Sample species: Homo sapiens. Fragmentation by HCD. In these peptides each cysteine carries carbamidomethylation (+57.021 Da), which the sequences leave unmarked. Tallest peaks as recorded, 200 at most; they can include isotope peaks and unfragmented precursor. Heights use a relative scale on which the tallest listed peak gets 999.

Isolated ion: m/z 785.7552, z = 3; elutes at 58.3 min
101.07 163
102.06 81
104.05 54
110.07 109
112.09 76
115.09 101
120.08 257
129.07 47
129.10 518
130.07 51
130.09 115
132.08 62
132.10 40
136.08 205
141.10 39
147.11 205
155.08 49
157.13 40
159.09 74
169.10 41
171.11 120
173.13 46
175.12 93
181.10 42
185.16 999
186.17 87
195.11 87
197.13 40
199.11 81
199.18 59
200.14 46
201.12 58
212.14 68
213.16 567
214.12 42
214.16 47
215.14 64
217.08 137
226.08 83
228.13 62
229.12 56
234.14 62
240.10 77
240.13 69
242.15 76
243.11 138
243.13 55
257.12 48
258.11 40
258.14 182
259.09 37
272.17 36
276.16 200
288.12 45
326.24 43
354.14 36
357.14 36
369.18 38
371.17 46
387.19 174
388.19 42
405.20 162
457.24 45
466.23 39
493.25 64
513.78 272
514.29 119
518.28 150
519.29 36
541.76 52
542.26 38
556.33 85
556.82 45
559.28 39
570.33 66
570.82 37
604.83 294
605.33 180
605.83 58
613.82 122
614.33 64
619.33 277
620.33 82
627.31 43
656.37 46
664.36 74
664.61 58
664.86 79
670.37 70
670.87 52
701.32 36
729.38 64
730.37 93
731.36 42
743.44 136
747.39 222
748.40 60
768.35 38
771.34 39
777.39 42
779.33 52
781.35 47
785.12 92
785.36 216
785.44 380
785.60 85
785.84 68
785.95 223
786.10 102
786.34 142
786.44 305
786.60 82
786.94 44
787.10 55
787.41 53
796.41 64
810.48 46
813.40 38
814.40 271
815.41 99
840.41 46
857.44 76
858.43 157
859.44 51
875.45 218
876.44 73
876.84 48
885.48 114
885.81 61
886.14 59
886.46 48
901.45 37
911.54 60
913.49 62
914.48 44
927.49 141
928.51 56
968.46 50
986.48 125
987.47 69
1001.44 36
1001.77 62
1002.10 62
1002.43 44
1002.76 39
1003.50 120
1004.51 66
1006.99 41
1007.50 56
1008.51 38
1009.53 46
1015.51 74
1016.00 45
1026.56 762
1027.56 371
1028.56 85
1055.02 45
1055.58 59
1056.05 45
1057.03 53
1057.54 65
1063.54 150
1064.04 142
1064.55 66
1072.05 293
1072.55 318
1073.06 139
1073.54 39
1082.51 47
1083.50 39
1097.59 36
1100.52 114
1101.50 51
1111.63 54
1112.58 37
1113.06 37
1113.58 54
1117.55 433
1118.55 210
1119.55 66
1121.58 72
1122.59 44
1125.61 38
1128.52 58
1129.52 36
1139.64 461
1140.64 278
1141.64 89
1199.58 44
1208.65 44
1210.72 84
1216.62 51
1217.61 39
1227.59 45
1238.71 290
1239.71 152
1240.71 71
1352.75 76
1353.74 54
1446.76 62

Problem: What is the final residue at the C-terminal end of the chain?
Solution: Lysine (K)

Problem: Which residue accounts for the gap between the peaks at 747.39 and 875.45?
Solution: Observed 128.06, residue mass 128.06, matched to glutamine (Q).

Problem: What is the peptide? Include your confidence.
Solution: IVLNDRVTDLVNQQQTLEEK, probability 99%

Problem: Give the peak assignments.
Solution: y1 (147.11), y2 (276.16), y3 (405.20), y4 (518.28), y5 (619.33), y6 (747.39), y7 (875.45), y8 (1003.50), y9 (1117.55), y9²⁺ (559.28), y10 (1216.62), y17²⁺ (1015.51), y18²⁺ (1072.05), y19²⁺ (1121.58), b2 (213.16), b3 (326.24), b7 (810.48), b8 (911.54), b9 (1026.56), b9²⁺ (513.78), b10 (1139.64), b10²⁺ (570.33), b11 (1238.71), b12 (1352.75), y1-H2O (129.10), y1-NH3 (130.09), y2-H2O (258.14), y3-H2O (387.19), y6-H2O (729.38), y6-NH3 (730.37), y7-H2O (857.44), y7-NH3 (858.43), y8-NH3 (986.48), y8-H2O²⁺ (493.25), y9-NH3 (1100.52), y10-NH3 (1199.58), y14-NH3²⁺ (814.40), y17-NH3²⁺ (1006.99), y18-NH3²⁺ (1063.54), y19-H2O²⁺ (1112.58), b9-NH3 (1009.53), a2 (185.16), int(VT-CO) (173.13), int(TL-H2O) (197.13), int(LN-CO) (200.14), int(VT) (201.12), int(VN) (214.12), int(TL) (215.14), int(TD) (217.08), int(LN) (228.13), int(DL) (229.12), int(NQ) (243.11), int(LE) (243.13), int(QQ) (257.12), int(EE) (259.09), int(NQQ) (371.17), imm. Q (101.07), imm. E (102.06), imm. R-NH3 (112.09), a2 isotope (186.17), b2 isotope (214.16), y3-H2O isotope (388.19), b9²⁺ isotope (514.29), y4 isotope (519.29), b10²⁺ isotope (570.82), y5 isotope (620.33), y6 isotope (748.40), y7-NH3 isotope (859.44), y8 isotope (1004.51), b9 isotope (1027.56), b9 2nd isotope (1028.56), y18-NH3²⁺ isotope (1064.04), y18²⁺ isotope (1072.55), y18²⁺ 2nd isotope (1073.06), y9 isotope (1118.55), y9 2nd isotope (1119.55), b11 isotope (1239.71), b11 2nd isotope (1240.71), b12 isotope (1353.74)